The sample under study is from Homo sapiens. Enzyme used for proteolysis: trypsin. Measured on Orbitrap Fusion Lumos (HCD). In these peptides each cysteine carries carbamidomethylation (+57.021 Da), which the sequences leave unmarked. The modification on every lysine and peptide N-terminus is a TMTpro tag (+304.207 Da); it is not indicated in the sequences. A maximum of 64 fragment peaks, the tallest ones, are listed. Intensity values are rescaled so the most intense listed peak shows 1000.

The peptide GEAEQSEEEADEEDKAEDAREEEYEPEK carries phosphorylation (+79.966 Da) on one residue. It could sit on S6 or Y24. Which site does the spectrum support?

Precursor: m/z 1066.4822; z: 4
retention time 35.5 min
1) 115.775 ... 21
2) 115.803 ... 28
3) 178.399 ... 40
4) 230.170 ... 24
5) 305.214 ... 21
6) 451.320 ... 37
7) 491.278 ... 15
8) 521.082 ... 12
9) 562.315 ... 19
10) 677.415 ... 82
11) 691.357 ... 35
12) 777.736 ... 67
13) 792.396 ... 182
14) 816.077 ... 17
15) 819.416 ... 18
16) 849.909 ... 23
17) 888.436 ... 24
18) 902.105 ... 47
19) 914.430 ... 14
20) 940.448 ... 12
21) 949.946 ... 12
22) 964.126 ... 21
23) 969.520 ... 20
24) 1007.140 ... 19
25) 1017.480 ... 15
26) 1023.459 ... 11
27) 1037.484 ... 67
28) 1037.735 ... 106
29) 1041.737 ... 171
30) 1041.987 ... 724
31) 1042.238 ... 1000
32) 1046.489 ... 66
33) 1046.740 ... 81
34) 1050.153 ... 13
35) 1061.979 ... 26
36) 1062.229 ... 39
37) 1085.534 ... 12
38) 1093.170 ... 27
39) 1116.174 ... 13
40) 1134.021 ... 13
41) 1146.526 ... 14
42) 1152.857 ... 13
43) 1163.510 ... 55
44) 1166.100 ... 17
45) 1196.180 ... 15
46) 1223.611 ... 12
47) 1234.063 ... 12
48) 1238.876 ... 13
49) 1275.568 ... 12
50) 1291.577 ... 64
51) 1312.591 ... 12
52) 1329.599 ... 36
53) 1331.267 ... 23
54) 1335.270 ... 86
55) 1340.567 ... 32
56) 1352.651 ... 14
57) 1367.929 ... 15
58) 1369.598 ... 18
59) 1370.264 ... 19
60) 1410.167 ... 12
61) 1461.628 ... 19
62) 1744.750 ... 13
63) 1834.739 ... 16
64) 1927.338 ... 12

site: S6 | peptide: GEAEQS[+79.9663]EEEADEEDKAEDAREEEYEPEK. On the basis of y14(3+) at 777.736, y10(2+) at 792.396 and y17(3+) at 902.105, the site that fits is S6, not Y24.

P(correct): 99%
Fragment matches: 451.320 is y1; 677.415 is y3; 969.520 is y5; 792.396 is y10(2+); 849.909 is y11(2+); 914.430 is y12(2+); 949.946 is y13(2+); 1166.100 is y14(2+); 777.736 is y14(3+); 1223.611 is y15(2+); 816.077 is y15(3+); 1352.651 is y17(2+); 902.105 is y17(3+); 1410.167 is y18(2+); 940.448 is y18(3+); 964.126 is y19(3+); 1007.140 is y20(3+); 1050.153 is y21(3+); 1093.170 is y22(3+); 491.278 is b2; 562.315 is b3; 691.357 is b4; 819.416 is b5; 1340.567 is b18(2+); 1196.180 is b25(3+); 888.436 is b6-H3PO4; 1017.480 is b7-H3PO4; 1146.526 is b8-H3PO4; 1275.568 is b9-H3PO4; 1461.628 is b11-H3PO4; 1834.739 is b14-H3PO4; 1134.021 is b15-H3PO4(2+); 1234.063 is b17-H3PO4(2+); 1291.577 is b18-H3PO4(2+); 1744.750 is b25-H3PO4(2+); 1041.987 is precursor-H3PO4(4+); 1061.979 is precursor-H2O(4+); 1062.229 is precursor-NH3(4+); 305.214 is intact tag; 1042.238 is precursor-H3PO4(4+) 13C